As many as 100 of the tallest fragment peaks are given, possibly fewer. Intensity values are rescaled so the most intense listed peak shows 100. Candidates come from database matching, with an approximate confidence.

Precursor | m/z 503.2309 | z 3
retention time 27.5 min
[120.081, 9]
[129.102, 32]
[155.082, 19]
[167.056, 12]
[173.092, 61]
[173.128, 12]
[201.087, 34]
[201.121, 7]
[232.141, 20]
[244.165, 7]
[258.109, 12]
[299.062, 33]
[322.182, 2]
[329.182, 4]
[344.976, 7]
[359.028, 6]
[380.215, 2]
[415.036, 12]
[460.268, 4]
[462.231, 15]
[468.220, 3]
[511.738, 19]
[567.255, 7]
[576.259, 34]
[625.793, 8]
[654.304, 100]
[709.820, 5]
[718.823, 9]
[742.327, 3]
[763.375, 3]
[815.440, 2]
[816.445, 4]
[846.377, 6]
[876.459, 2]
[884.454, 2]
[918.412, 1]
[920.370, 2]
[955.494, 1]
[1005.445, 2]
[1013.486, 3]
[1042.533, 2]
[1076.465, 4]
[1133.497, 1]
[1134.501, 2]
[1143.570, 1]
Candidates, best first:
1. AEGVESCRVDTEGR, very strong
Precursor error: -1.6 ppm | Cleavages seen: 8 of 13 | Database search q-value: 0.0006 | Species: Mus musculus | Order taken from the database: C7-D10, T11-E12, G13-R14
Fragment assignments:
* 654.304 = y12(2+)
* 173.092 = a2
* 576.259 = y10(2+)
* 201.087 = b2
* 232.141 = y2
* 511.738 = y9(2+)
* 462.231 = y4
* 258.109 = b3
* 718.823 = y13(2+)
* 625.793 = y11(2+)
* 567.255 = y10-H2O(2+)
* 709.820 = y13-H2O(2+)
* 468.220 = y8(2+)
* 1005.445 = y9-NH3
* 918.412 = y8-NH3
* 1133.497 = y10-H2O

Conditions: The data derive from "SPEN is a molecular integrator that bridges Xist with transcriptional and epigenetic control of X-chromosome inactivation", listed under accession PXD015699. This one is from Mus musculus. Sample details: material: nuclear extract; extract: GFP-trap immunoprecipitate. The peptides result from digestion with trypsin. These are HCD spectra acquired on Q Exactive HF-X.